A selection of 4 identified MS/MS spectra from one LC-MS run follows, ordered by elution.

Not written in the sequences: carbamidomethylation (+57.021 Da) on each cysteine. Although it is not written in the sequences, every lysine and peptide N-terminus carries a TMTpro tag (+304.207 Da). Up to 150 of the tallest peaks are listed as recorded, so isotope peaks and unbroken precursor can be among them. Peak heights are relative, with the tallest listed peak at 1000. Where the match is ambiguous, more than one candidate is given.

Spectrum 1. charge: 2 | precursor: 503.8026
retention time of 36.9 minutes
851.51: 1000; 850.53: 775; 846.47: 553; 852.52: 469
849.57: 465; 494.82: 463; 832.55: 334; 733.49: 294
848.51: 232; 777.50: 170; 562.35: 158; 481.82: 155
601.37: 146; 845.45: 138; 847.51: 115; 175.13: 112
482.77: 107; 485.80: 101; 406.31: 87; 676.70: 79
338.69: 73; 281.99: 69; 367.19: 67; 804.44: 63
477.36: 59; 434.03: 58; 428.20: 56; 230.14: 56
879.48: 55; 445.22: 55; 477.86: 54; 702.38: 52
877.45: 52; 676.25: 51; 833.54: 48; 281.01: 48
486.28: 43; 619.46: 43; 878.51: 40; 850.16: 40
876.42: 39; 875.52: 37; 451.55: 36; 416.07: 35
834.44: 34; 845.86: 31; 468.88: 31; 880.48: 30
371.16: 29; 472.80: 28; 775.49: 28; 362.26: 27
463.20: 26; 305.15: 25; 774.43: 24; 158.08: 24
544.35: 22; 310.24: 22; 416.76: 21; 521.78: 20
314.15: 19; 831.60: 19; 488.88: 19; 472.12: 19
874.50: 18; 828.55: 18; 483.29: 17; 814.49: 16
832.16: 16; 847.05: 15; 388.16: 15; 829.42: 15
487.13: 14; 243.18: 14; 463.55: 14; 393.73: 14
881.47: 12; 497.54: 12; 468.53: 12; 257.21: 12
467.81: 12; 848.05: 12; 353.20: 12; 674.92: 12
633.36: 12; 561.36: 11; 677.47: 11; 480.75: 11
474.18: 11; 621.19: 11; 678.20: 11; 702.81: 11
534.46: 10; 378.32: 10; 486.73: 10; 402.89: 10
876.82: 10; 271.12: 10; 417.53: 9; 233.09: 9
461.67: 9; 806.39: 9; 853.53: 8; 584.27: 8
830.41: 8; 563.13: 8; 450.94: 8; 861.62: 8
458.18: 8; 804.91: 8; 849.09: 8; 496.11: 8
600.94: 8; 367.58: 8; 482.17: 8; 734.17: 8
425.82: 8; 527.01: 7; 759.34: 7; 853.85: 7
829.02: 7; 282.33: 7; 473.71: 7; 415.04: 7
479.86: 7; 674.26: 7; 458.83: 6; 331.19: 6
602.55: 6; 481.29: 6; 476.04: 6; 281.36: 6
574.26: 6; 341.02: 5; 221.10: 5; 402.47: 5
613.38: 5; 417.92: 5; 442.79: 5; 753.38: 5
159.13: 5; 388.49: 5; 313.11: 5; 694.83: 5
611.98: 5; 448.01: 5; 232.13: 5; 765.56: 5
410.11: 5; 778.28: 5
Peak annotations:
m/z 175.13: y1 +R
m/z 601.37: y7
m/z 406.31: b1 +T
m/z 562.35: b3 +GV
m/z 619.46: b4 +G
m/z 733.49: b6 +GG
m/z 832.55: b7 +V
m/z 494.82: p-H2O^2
m/z 602.55: y7 isotope
m/z 833.54: b7 isotope
First choice: TGVGGGVR [99%]
Precursor error: +1.5 ppm; Measured neutral mass: 1005.591 Da; Residues whose order the peaks leave open: G2-V3

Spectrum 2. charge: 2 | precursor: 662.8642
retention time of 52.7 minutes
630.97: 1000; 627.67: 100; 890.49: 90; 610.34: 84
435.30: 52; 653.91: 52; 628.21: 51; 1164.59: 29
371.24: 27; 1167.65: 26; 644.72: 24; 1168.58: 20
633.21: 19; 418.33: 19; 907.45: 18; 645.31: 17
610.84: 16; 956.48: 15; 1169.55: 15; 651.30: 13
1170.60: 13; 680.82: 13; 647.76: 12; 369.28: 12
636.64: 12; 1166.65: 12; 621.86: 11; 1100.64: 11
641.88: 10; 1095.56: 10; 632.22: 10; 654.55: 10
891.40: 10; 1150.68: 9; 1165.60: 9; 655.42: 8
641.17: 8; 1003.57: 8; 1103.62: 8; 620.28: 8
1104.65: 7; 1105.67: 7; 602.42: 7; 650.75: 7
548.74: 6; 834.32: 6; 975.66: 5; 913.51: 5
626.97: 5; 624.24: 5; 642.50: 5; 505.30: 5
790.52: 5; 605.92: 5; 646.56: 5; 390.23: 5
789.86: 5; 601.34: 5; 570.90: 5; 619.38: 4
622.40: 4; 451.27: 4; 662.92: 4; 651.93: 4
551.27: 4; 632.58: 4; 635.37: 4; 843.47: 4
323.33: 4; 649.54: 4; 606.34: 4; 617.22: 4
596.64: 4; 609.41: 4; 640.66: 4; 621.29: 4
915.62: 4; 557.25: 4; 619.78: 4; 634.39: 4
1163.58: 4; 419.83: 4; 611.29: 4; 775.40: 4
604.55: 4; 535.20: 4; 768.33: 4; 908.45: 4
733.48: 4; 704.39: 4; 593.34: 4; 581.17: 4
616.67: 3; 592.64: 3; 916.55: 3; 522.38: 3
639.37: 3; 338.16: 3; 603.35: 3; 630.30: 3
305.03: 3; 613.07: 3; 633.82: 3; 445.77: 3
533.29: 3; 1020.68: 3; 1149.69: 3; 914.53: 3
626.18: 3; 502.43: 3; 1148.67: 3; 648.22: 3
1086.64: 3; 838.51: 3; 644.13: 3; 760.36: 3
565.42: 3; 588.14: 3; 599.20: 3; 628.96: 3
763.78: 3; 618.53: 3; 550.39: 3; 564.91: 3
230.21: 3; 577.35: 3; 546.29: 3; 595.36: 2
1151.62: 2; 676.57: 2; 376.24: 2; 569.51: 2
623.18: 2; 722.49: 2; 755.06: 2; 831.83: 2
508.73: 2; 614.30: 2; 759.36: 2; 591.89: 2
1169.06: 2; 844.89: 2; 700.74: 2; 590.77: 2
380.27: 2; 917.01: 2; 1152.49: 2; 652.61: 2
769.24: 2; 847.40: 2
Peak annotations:
m/z 435.30: y3 +IM[Oxidation]R
m/z 890.49: b6
m/z 653.91: p-H2O^2
m/z 891.40: b6 isotope
First choice: LSQAADIM[Oxidation]R [90%]
Precursor error: -0.2 ppm; Measured neutral mass: 1323.714 Da; Residues whose order the peaks leave open: L1-D6, I7-R9

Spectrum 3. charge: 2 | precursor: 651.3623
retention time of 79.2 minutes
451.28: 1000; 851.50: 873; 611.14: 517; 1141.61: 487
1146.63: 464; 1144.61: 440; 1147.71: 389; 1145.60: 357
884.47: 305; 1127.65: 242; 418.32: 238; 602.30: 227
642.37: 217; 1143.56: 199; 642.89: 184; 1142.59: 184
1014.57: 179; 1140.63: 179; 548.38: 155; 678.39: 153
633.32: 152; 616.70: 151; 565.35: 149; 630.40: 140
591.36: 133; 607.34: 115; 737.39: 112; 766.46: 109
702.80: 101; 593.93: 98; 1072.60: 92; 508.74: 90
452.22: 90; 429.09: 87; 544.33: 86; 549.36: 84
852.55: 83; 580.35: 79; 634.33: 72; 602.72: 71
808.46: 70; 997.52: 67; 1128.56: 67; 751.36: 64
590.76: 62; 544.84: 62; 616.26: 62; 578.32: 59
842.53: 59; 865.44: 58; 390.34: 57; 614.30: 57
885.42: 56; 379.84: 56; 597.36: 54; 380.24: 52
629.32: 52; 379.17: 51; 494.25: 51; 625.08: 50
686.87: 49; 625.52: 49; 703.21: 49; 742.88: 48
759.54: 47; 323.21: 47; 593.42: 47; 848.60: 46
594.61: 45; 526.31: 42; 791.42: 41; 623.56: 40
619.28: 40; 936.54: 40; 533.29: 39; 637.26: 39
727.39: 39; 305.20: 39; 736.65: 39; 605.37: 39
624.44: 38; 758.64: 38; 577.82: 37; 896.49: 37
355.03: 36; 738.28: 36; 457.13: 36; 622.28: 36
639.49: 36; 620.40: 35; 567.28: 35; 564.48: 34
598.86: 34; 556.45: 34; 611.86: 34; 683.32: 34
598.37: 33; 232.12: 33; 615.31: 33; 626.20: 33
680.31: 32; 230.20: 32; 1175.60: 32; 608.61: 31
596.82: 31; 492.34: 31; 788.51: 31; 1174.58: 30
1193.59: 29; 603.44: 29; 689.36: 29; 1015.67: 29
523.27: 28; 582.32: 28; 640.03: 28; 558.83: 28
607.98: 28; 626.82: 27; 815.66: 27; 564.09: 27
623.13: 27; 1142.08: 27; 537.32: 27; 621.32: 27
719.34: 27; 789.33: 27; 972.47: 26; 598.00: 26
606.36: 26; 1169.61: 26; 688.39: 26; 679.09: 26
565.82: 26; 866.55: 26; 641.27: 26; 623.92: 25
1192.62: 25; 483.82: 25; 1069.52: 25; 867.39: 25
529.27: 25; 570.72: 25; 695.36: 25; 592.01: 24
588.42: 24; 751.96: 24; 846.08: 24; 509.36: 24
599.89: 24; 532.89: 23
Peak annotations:
m/z 451.28: y3 +YLR
m/z 737.39: y6 +GND
m/z 884.47: y7 +F
m/z 418.32: b1 +L
m/z 565.35: b2 +F
m/z 851.50: b5 +GND
m/z 1014.57: b6 +Y
m/z 1127.65: b7 +L
m/z 997.52: b6-NH3
m/z 390.34: a1
m/z 548.38: b2-NH3 or y4-H2O
m/z 642.37: p-H2O^2
m/z 452.22: y3 isotope
m/z 738.28: y6 isotope
m/z 852.55: b5 isotope
m/z 885.42: y7 isotope
m/z 1015.67: b6 isotope
m/z 1128.56: b7 isotope
First choice: LFGNDYLR [98%]
Precursor error: +0.0 ppm; Measured neutral mass: 1300.710 Da; Residues whose order the peaks leave open: G3-D5

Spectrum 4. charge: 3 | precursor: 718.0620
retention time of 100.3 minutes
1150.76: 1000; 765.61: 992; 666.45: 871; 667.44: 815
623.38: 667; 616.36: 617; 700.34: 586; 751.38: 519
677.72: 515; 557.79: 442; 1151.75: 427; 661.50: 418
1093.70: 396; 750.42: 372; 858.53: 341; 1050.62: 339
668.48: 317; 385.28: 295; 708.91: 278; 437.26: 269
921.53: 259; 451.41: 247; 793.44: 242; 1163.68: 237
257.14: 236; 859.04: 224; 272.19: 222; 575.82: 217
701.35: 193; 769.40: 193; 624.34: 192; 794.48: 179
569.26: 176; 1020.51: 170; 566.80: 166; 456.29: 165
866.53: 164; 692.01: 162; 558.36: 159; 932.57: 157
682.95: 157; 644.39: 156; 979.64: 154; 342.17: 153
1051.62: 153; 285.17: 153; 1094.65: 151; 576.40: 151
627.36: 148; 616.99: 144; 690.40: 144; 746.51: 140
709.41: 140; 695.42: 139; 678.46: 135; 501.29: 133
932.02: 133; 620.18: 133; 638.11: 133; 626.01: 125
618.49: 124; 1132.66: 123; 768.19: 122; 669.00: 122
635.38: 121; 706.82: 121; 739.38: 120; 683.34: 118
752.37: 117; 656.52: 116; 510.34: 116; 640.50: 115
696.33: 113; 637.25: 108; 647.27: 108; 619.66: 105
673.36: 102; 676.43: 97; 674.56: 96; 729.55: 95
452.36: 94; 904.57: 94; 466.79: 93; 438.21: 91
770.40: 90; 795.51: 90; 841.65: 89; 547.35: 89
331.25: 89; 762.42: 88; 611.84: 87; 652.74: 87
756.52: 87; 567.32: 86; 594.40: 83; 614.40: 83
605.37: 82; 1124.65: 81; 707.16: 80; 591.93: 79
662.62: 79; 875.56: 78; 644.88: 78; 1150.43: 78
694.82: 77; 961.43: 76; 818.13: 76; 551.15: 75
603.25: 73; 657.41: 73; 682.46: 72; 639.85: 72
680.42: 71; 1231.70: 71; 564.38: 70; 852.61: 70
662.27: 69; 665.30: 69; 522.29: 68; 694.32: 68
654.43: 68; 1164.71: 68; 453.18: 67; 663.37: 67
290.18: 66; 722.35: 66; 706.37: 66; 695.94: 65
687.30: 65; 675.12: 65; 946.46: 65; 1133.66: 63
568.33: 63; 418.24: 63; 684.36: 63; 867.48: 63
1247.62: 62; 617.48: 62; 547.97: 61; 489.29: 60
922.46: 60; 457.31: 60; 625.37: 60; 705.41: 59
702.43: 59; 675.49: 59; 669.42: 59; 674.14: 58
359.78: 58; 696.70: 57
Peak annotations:
m/z 290.18: y2 +DR
m/z 437.26: y3 +F
m/z 623.38: y4 +W
m/z 722.35: y5 +V
m/z 793.44: y6 +A
m/z 921.53: y7 +Q
m/z 1020.51: y8 +V
m/z 768.19: y13^2
m/z 418.24: b1 +L
m/z 618.49: b3 +SL
m/z 746.51: b4 +Q
m/z 875.56: b5 +E
m/z 932.57: b6 +G
m/z 1132.66: b8 +SL
m/z 1231.70: b9 +V
m/z 616.36: b9^2
m/z 765.61: b12^2 +QAV
m/z 858.53: b13^2 +W
m/z 932.02: b14^2 +F
m/z 272.19: y2-H2O
m/z 605.37: y4-H2O
m/z 705.41: y5-NH3
m/z 557.79: b8-H2O^2
m/z 567.32: y9^2 or b8^2
m/z 438.21: y3 isotope
m/z 624.34: y4 isotope
m/z 922.46: y7 isotope
First choice: LSLQEGSLVQAVWFDR [90%]
Precursor error: -0.3 ppm; Measured neutral mass: 2151.164 Da; Residues whose order the peaks leave open: S2-L3, S7-L8, D15-R16

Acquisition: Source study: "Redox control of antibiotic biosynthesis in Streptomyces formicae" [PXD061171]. Derived from Streptomyces formicae. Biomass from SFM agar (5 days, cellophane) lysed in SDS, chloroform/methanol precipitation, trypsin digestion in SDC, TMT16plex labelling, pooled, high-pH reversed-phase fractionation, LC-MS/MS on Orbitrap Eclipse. Sample details: material: whole-cell biomass; medium: SFM agar; time: 5 days growth. Digestion protease: trypsin. Tandem mass spectra were obtained on Orbitrap Eclipse by means of CID fragmentation. Expect fragment mass errors of up to 0.5 m/z.